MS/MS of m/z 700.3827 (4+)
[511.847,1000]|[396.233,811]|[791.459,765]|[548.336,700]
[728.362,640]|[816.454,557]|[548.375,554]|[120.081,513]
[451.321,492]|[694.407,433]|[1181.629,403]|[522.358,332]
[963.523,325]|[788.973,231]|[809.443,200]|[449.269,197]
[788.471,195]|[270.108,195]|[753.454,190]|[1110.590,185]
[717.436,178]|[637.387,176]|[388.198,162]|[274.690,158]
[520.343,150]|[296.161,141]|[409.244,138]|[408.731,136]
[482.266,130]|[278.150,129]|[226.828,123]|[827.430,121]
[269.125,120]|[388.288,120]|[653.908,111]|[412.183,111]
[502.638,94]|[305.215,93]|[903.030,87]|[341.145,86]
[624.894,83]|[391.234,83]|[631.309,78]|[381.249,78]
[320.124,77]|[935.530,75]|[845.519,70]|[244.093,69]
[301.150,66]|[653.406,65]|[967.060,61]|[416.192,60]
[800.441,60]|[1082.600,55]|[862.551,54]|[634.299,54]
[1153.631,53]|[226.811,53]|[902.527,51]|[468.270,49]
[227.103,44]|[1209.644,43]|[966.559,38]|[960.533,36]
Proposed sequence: (+304.21)-GSVPGGGFFAPPTIFGDVPGDAK(+304.21)
Confidence: confident
Modifications: a TMTpro tag on the N-terminus and a TMTpro tag on K23; Monoisotopic mass: 2797.4936 Da; Matched intensity: 60%; From protein: L-glutamate gamma-semialdehyde dehydrogenase (putA, Q6MNK1); Organism: Bdellovibrio bacteriovorus; Neutral mass: 2797.502 Da
Marked peaks: 451.321 (y1); 522.358 (y2); 637.387 (y3); 694.407 (y4); 791.459 (y5); 396.233 (y5(2+)); 1209.644 (y9); 809.443 (y13(2+)); 449.269 (b2); 548.336 (b3); 816.454 (b7); 963.523 (b8); 1110.590 (b9); 1181.629 (b10); 800.441 (y13-H2O(2+)); 520.343 (a3); 935.530 (a8); 1082.600 (a9); 1153.631 (a10); 244.093 (internal GDA); 269.125 (internal PGGG); 270.108 (internal PGD); 278.150 (internal PPT-H2O); 296.161 (internal PPT); 320.124 (internal FGD); 341.145 (internal PGDA); 409.244 (internal PPTI); 416.192 (internal PGGGF); 631.309 (internal PTIFGD); 120.081 (immonium F); 305.215 (intact tag)

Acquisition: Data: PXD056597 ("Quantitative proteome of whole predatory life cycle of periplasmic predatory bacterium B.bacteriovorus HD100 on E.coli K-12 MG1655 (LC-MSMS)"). Organism: Bdellovibrio bacteriovorus HD100. Conditions of this sample: strain: HD100 and K-12 MG1655; material: cell pellet; genotype: wild type; medium: Ca/HEPES buffer. The proteins underwent trypsin digestion. The instrument in this experiment was Orbitrap Fusion Lumos.